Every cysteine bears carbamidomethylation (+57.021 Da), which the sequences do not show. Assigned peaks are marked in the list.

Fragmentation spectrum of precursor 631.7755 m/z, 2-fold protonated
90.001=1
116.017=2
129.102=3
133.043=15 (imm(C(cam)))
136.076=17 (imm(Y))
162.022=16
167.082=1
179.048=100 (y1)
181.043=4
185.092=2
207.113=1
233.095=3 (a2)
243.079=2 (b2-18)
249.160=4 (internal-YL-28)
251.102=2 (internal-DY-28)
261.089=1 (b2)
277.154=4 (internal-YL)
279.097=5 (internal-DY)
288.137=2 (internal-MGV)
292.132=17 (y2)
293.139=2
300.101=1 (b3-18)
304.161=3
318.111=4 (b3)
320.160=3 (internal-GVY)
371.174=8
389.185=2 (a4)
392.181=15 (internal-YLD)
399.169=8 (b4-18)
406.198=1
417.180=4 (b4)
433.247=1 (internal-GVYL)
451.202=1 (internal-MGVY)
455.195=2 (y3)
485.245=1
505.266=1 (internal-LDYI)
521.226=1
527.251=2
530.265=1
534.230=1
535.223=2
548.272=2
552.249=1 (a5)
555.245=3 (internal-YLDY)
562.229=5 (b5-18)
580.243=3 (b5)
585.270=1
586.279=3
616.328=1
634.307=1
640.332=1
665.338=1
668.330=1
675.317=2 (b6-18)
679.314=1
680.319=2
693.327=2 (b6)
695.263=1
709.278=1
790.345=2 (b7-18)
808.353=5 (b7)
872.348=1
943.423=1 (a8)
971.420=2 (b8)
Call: EMGVYLDYIC
Confidence: 99%
Mods: only the fixed ones
Elemental formula: C56H83N11O18S2
Monoisotopic mass: 1261.5359 Da
Mass error: +0.4 ppm
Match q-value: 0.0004
Species: Synechocystis sp.
Observed mass: 1261.536 Da
Termini: one end was not made by the enzyme
Residues the ladder does not order: E1-M2

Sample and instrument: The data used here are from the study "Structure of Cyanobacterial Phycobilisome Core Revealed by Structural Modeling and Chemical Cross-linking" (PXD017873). The sample derives from Synechocystis sp. PCC 6803 substr. GT-S. The sample: treatment: BS3 chemical cross-linking. The protease used was trypsin. The measurements were made on Q Exactive HF.